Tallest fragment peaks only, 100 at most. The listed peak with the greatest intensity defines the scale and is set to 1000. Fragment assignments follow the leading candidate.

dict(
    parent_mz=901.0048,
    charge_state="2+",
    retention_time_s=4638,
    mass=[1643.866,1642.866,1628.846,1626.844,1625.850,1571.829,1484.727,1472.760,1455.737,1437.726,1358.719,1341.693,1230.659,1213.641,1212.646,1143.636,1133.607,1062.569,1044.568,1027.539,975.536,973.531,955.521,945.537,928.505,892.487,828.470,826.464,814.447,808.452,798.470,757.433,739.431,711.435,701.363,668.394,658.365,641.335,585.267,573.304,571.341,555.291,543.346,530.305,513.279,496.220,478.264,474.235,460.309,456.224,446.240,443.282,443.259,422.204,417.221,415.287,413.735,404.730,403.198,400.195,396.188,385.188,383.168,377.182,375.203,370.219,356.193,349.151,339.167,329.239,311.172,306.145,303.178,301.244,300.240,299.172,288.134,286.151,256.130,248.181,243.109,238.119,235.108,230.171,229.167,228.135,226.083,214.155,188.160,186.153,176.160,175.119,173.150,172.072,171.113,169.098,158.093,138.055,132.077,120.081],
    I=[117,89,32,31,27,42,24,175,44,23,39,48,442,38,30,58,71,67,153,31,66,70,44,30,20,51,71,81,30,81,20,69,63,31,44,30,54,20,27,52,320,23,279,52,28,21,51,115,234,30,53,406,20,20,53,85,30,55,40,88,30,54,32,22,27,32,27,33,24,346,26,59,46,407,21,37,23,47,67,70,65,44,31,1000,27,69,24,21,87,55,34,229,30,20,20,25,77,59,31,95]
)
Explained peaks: 175.119 y1, 303.178 y3, 417.221 y4, 530.305 y5, 658.365 y6, 757.433 y7, 828.470 y8, 975.536 y9, 1062.569 y10, 1133.607 y11, 1230.659 y12, 1358.719 y13, 1472.760 y14, 329.239 b1, 443.282 b2, 571.341 b3, 668.394 b4, 739.431 b5, 826.464 b6, 973.531 b7, 1044.568 b8, 1143.636 b9, 158.093 y1-NH3, 286.151 y3-NH3, 400.195 y4-NH3, 513.279 y5-NH3, 641.335 y6-NH3, 1212.646 y12-H2O, 1213.641 y12-NH3, 1341.693 y13-NH3, 1455.737 y14-NH3, 808.452 b6-H2O, 955.521 b7-H2O, 1027.539 b8-NH3, 301.244 a1, 415.287 a2, 543.346 a3, 711.435 a5, 798.470 a6, 945.537 a7, 892.487 parent-NH3 2+, 169.098 int PA, 171.113 int AV, 172.072 int NG, 228.135 int VQ, 235.108 int SF, 238.119 int PAS-H2O, 243.109 int NQ, 256.130 int PAS, 288.134 int ASF-H2O, 299.172 int AVQ, 306.145 int ASF, 356.193 int QLN, 377.182 int ASFA, 403.198 int PASF, 446.240 int FAVQ, 474.235 int PASFA, 573.304 int PASFAV, 120.081 immonium F, 230.171 cleaved tag
Candidate: (+229.16)-VNQPASFAVQLNGAR
Match confidence: 0.99
Molecular formula: C76[13C]4H130N23[15N]O23
Precursor mass error: +5.8 ppm
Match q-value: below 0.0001
Organism: Mus musculus
Precursor neutral mass: 1799.995 Da
Residues whose order the peaks leave open: G13-A14

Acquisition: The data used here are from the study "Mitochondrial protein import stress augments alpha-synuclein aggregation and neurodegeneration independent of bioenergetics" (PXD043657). The sample under study is from Mus musculus. Mouse model of Parkinson disease expressing A53T alpha-synuclein was compared with the same model carrying a mild mitochondrial protein import clogger (Ant1 mutant). Detergent-insoluble fractions of spinal cord were analysed by TMT proteomics to find co-aggregating mitochondrial proteins. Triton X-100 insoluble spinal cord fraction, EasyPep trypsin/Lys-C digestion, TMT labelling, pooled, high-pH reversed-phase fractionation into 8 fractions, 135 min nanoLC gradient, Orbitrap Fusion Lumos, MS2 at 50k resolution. Peptides were produced with trypsin as the protease. Run on Orbitrap Fusion Lumos.